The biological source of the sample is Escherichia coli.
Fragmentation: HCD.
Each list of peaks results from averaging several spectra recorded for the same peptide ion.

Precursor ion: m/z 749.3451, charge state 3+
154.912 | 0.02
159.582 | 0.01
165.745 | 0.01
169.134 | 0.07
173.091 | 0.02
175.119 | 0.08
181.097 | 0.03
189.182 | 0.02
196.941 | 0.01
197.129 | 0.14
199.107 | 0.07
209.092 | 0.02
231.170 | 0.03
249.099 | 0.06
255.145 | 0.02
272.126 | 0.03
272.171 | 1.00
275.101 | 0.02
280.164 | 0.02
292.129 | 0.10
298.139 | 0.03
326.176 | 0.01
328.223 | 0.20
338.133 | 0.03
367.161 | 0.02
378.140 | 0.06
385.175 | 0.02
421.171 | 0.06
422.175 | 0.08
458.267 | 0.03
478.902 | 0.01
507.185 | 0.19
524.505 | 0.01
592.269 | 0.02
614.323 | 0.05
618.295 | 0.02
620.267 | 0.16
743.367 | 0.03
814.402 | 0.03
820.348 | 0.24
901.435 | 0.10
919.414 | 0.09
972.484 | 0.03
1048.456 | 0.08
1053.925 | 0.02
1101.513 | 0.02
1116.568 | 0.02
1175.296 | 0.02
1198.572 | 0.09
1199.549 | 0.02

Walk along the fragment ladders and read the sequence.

The precursor at m/z 749.3451 with charge 3+ has a neutral mass of 2245.013 Da.

y ions: C-terminus first, starting mass water plus a proton (19.018):
y1 175.119: +156.101 = R
y2 272.171: +97.052 = P
y ion 614.323: +342.152 = a stretch that the mass alone does not identify
y ion 743.367: +129.044 = E
y ion 814.402: +71.035 = A
y ion 901.435: +87.033 = S
y ion 972.484: +71.049 = A
y ion 1101.513: +129.029 = E
y ion 1198.572: +97.059 = P
How far from the last y ion to MH+? 1047.45 = a stretch that the mass alone does not identify

Here is the b series, read from the N-terminus and starting from a proton (1.007):
b2 249.099: +248.092 = a gap consistent with M(+15.99) + T
b3 378.140: +129.041 = E
b4 507.185: +129.045 = E
b5 620.267: +113.082 = L/I
b7 820.348: +200.081 = a gap consistent with A + E, or C + P
b8 919.414: +99.066 = V
b9 1048.456: +129.042 = E

Sequence with mass gaps: [248.092 Da]EEL[200.081 Da]VEPEASAE[342.152 Da]PR. Mass does not tell L from I, so L stands for either.

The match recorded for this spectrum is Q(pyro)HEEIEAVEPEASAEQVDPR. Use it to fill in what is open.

The gap of 248.092 is Q(pyro)H, calculated 248.091.
The gap of 200.081 is EA, calculated 200.080.
The gap of 342.152 is QVD, calculated 342.154.
Peptide mass: 2245.013 Da (calculated).

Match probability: 0.99
Marked peaks: 175.119 y1; 249.099 b2; 255.145 y2-NH3; 272.171 y2; 298.139 int. PEA; 326.176 int. VEP; 378.140 b3; 385.175 int. PEAS; 507.185 b4; 592.269 a5; 614.323 y5; 620.267 b5; 743.367 y6; 814.402 y7; 820.348 b7; 901.435 y8; 919.414 b8; 972.484 y9; 1048.456 b9; 1101.513 y10; 1198.572 y11